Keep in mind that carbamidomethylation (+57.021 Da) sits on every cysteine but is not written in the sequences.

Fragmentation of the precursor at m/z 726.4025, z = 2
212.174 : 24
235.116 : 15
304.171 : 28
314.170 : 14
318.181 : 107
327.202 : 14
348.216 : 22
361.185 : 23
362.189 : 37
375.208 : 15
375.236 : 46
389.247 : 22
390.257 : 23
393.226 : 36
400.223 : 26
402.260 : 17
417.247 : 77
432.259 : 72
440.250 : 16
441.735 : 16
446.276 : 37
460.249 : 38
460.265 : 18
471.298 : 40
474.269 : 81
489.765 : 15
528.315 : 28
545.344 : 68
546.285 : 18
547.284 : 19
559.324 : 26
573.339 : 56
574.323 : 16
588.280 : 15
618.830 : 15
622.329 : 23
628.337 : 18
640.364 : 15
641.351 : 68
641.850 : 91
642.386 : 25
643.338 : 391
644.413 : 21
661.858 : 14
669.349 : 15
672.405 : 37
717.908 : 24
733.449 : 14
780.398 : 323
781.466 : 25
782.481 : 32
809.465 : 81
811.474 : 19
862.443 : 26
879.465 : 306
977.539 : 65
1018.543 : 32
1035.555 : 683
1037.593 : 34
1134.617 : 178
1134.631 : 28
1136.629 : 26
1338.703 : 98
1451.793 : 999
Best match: IGFVGVVHPELER
Confidence: 99%
Formula: C67H106N18O18
Monoisotopic mass: 1450.7932 Da
Intensity explained: 78%
Cleavages seen: 10 of 12
Protein match: Phenylalanine--tRNA ligase beta subunit (pheT, Q8XE32)
Organism: Escherichia coli
What each peak is:
mz,ion
1451.793,precursor
1035.555,b10
643.338,y5
780.398,y6
879.465,y7
318.181,b3
1338.703,y12
641.850,y11++ iso1
474.269,b5
809.465,b8
417.247,b4
545.344,a6
641.351,y11++
573.339,b6
672.405,b7
446.276,a5
393.226,internal-GVVH
1018.543,y9-NH3
1134.631,y10
400.223,y3-NH3
862.443,y7-NH3
781.466,a8
361.185,internal-GFVG
644.413,a7
546.285,y4
489.765,y8++
235.116,internal-HP

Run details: The study covers Saccharomyces cerevisiae and Escherichia coli str. K-12 substr. W3110. Cleavage enzyme: trypsin. MS/MS acquired on Bruker Daltonics timsTOF series.